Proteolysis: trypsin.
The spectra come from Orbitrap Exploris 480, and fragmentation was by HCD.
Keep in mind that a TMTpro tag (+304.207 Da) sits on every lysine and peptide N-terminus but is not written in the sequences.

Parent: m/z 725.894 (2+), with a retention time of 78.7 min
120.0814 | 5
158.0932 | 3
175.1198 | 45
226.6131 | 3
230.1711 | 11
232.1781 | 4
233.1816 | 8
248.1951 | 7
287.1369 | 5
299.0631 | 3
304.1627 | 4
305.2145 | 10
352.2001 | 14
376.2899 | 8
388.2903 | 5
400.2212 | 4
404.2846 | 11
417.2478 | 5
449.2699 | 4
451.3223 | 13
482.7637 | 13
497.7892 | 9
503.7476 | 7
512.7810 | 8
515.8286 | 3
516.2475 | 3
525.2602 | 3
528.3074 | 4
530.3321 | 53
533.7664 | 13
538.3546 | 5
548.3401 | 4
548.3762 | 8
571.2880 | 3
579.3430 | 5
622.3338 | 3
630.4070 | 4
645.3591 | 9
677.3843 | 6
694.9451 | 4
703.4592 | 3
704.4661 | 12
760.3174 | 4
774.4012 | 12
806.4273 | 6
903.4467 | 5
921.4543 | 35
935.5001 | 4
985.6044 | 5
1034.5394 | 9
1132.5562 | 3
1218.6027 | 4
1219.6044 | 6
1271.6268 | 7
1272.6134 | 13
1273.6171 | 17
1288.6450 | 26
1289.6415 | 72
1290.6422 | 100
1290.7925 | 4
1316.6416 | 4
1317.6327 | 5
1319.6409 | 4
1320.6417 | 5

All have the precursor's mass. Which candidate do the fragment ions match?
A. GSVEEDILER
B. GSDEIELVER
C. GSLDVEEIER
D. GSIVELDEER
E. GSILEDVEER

Candidate A, GSVEEDILER. Totals of matched b and y ions: 13 for A, 5 for B, 7 for C, 3 for D and 3 for E.

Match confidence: high, 99%
Peak annotations:
| m/z | ion |
|---|---|
| 530.3321 | y4 |
| 175.1198 | y1 |
| 921.4543 | b6 |
| 774.4012 | y6 |
| 305.2145 | intact tag |
| 645.3591 | y5 |
| 1034.5394 | b7 |
| 677.3843 | b4 |
| 806.4273 | b5 |
| 903.4467 | y7 |
| 287.1369 | y2-NH3 |
| 417.2478 | y3 |
| 449.2699 | b2 |
| 548.3401 | b3 |
| 400.2212 | y3-NH3 |
| 304.1627 | y2 |
| 158.0932 | y1-NH3 |